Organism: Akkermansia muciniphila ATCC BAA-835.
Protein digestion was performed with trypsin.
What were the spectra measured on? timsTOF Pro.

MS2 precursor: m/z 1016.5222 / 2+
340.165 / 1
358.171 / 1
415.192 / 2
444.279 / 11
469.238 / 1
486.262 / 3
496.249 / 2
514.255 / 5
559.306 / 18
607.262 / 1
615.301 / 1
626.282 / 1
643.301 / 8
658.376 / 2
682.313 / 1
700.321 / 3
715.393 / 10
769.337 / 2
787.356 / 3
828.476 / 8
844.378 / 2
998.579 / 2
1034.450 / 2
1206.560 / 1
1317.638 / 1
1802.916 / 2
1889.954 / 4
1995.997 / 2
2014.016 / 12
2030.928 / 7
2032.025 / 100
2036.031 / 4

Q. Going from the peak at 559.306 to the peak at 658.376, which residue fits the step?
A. The separation is 99.070, consistent with valine (V) at residue mass 99.068.

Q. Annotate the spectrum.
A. 444.279: y4 | 559.306: y5 +D | 658.376: y6 +V | 715.393: y7 +G | 828.476: y8 +L | 998.579: y10 +GI | 1802.916: y18 | 1889.954: y19 +S | 358.171: b4 | 415.192: b5 +G | 514.255: b6 +V | 643.301: b7 +E | 700.321: b8 +G | 787.356: b9 +S | 844.378: b10 +G | 1034.450: b11 +W[Trp->Kynurenin] | 1317.638: b14 +GIL | 496.249: b6-H2O | 626.282: b7-NH3 | 682.313: b8-H2O | 769.337: b9-H2O | 486.262: a6 | 2032.025: precursor

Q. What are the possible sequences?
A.
  AASQGVEGSGW[Trp->Kynurenin]GILGVDPISK	90%

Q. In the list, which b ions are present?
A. b4, b5, b6, b7, b8, b9, b10, b11 and b14.

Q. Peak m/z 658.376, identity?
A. At m/z 658.376: y6, corresponding to the last 6 residues (VDPISK), charge 1+.

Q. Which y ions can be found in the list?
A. y4, y5, y6, y7, y8, y10, y18 and y19.

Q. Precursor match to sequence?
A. Theory gives m/z 1016.5209; the error is then +1.3 ppm.